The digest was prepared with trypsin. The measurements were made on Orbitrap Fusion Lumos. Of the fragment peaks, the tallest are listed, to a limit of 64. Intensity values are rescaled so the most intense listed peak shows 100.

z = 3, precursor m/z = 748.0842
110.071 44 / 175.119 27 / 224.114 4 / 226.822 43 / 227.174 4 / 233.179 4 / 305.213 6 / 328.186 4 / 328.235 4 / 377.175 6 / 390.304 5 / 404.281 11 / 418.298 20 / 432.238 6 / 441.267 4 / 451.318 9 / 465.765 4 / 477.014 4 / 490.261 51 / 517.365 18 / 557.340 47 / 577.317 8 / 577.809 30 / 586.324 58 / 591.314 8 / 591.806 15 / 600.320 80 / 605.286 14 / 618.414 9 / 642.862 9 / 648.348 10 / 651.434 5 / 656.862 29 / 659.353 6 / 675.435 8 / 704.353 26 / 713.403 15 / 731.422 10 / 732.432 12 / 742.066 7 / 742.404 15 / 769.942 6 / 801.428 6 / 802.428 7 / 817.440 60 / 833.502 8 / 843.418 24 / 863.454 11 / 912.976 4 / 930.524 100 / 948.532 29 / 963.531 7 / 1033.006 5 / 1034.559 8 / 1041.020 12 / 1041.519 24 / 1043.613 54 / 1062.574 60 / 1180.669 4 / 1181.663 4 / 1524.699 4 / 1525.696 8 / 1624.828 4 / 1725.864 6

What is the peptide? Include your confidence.
[TMTpro]-LVTGGTDNHLILVDLSDR
Conf.: almost certain, 99%

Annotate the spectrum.
175.119 -> y1, 377.175 -> y3, 490.261 -> y4, 605.286 -> y5, 704.353 -> y6, 817.440 -> y7, 930.524 -> y8, 465.765 -> y8^2+, 1043.613 -> y9, 1180.669 -> y10, 1624.828 -> y15, 1725.864 -> y16, 912.976 -> y17^2+, 418.298 -> b1, 517.365 -> b2, 618.414 -> b3, 675.435 -> b4, 833.502 -> b6, 948.532 -> b7, 1062.574 -> b8, 600.320 -> b9^2+, 656.862 -> b10^2+, 713.403 -> b11^2+, 769.942 -> b12^2+, 1034.559 -> b17^2+, 591.314 -> b9-H2O^2+, 591.806 -> b9-NH3^2+, 648.348 -> b10-NH3^2+, 390.304 -> a1, 742.404 -> precursor-NH3^3+, 227.174 -> int LI, 328.186 -> int LVD, 441.267 -> int ILVD, 110.071 -> immonium H, 305.213 -> intact tag, 1181.663 -> y10 iso1

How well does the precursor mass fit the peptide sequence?
+0.8 ppm, based on a calculated m/z of 748.0836.

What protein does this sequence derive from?
Serine hydroxymethyltransferase (glyA, Q6MLK1), residues 308 to 325.